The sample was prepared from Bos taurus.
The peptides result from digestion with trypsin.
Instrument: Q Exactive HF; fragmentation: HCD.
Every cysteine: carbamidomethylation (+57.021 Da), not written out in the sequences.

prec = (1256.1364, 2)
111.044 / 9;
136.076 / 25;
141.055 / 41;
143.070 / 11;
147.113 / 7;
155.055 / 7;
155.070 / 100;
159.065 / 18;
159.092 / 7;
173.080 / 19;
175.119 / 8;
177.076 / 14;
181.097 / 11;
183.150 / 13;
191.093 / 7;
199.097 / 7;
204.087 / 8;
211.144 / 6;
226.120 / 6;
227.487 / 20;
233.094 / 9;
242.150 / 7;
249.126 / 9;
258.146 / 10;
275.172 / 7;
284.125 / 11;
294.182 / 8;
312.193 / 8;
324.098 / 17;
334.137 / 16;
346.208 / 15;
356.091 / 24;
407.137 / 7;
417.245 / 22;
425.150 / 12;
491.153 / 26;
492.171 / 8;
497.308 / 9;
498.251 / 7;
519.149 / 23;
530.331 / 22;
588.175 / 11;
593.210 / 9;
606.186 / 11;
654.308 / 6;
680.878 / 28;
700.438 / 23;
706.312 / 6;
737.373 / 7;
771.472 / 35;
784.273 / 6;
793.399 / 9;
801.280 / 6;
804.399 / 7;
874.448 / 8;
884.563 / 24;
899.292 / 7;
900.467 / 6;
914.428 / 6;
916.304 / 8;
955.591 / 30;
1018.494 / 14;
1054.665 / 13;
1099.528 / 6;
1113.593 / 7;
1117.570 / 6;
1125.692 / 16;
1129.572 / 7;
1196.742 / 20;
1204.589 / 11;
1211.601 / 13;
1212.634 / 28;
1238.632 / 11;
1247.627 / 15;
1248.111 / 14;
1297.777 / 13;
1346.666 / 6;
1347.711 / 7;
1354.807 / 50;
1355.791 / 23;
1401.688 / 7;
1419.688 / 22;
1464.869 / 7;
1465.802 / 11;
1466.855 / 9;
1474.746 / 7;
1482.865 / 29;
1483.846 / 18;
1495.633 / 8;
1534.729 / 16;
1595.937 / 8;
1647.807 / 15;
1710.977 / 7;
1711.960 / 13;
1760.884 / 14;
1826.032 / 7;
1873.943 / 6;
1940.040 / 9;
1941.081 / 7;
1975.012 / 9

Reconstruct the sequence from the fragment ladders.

For precursor m/z 1256.1364 and charge 2+: neutral mass 2510.258 Da.

The y ladder begins at 19.018 (water plus a proton) and is read from the C-terminus:
y1 147.113: +128.095 = K
y2 275.172: +128.059 = Q
y3 346.208: +71.036 = A
y4 417.245: +71.037 = A
y5 530.331: +113.086 = L/I
y7 700.438: +170.107 = a mass that would fit A + V, or G + L/I
y8 771.472: +71.034 = A
y9 884.563: +113.091 = L/I
y10 955.591: +71.028 = A
y11 1054.665: +99.074 = V
y12 1125.692: +71.027 = A
y13 1196.742: +71.050 = A
y14 1297.777: +101.035 = T
y15 1354.807: +57.030 = G
y16 1482.865: +128.058 = Q
y17 1595.937: +113.072 = L/I
y18 1710.977: +115.040 = D
y20 1940.040: +229.063 = a mass that would fit D + N
How far from the last y ion to MH+? 571.23 = an unread stretch

b ions in order from the N-terminus, measured from a proton (1.007):
b2 324.098: +323.091 = a mass that would fit C(+57.02) + Y
b3 425.150: +101.052 = T
b(n) 801.280: +376.130 = an unread stretch
b(n) 916.304: +115.024 = D

b 425.150 plus y 1940.040 differs from the neutral mass plus two protons by 147.08 = F

The steps fix <gap 323.091>TF<gap 229.063>DLQGTAAVALA<gap 170.107>LAAQK, where a mass stands for residues that they leave open. Read L as L or I.

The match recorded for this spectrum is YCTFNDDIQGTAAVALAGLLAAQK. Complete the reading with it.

YC(cam) weighs 323.094, for the gap of 323.091.
ND weighs 229.070, for the gap of 229.063.
GL weighs 170.106, for the gap of 170.107.
The peptide's calculated mass is 2510.248 Da.

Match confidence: secure
Explained peaks: imm Y 136.076, y1 147.113, int(AAV) 242.150, y2-NH3 258.146, y2 275.172, b2 324.098, y3 346.208, b3-H2O 407.137, y4 417.245, b3 425.150, int(FNDD) 492.171, y5 530.331, y7 700.438, y8 771.472, b6-NH3 784.273, b6 801.280, y9 884.563, b7-NH3 899.292, b7 916.304, y10 955.591, y11 1054.665, y12 1125.692, y13 1196.742, prec-NH3(2+) 1247.627, y14 1297.777, y15 1354.807, y16-H2O 1464.869, y16 1482.865, y17 1595.937, y18 1710.977, y19 1826.032, y20 1940.040